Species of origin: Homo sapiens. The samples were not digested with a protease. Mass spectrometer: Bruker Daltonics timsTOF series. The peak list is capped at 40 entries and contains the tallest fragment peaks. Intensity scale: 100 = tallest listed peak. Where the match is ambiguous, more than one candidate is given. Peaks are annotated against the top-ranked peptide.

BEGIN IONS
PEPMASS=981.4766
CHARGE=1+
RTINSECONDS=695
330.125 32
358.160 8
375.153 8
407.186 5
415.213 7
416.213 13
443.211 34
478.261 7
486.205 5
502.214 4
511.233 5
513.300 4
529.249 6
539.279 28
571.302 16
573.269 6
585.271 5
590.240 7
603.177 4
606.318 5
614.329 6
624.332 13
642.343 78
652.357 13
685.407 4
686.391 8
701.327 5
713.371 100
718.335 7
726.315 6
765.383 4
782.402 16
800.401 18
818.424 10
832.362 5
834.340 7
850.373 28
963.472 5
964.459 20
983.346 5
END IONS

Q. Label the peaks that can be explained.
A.
539.279	y5+
652.357	y6+ +I
330.125	b3+ +AEE
443.211	b4+ +I
571.302	b5+ +K
642.343	b6+ +A
713.371	b7+ +A
800.401	b8+ +S
624.332	b6-H2O+
782.402	b8-H2O+
415.213	a4+
963.472	precursor-H2O+
964.459	precursor-NH3+

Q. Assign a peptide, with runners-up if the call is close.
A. AEEIKAASY (confident, 99%)
Probably mixed in: SESAQSKML [z=1] - y4+ 478.261, b6+ 590.240, y5+ 606.318, b7+ 718.335